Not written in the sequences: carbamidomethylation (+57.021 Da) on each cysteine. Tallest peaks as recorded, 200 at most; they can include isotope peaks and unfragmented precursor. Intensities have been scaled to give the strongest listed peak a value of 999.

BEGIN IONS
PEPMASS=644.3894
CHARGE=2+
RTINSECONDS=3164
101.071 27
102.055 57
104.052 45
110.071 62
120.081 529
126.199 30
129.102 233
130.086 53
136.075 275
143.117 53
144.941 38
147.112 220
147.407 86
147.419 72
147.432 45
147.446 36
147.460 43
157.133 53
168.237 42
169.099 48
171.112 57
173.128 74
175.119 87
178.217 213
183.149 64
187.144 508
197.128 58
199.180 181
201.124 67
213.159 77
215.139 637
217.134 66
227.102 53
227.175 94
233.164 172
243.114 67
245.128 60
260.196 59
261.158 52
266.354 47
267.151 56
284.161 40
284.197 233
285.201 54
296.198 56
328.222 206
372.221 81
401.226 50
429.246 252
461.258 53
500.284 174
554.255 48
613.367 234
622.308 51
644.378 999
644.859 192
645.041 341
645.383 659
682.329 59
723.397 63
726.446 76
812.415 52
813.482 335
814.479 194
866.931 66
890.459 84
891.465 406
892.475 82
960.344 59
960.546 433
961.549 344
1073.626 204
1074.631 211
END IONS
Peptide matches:
* TLLFSLLAGPQK 99%
PTMs: none
Calculated mass: 1286.7598 Da
Explained intensity: 59%
Cleavages seen: 9 of 11
Observed mass: 1286.764 Da
Order taken from the database: T1-L2, P10-Q11
Annotated peaks: 101.071 = imm. Q; 120.081 = imm. F; 129.102 = y1-H2O; 130.086 = y1-NH3; 147.112 = y1; 173.128 = internal SL-CO; 187.144 = a2; 197.128 = b2-H2O; 199.180 = internal LL-CO; 201.124 = internal SL; 215.139 = b2; 227.175 = internal LL; 233.164 = internal LF-CO; 261.158 = internal LF; 328.222 = b3; 372.221 = y3; 429.246 = y4; 500.284 = y5; 613.367 = y6; 644.378 = precursor 2+; 726.446 = y7; 813.482 = y8; 814.479 = y8 iso1; 960.546 = y9; 961.549 = y9 iso1; 1073.626 = y10; 1074.631 = y10 iso1

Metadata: Recorded for this sample: run type: standard; material: synthetic tryptic peptide pool. For these measurements the instrument was Orbitrap Fusion ETD and fragmentation was done by HCD. Origin: chemical peptide synthesis.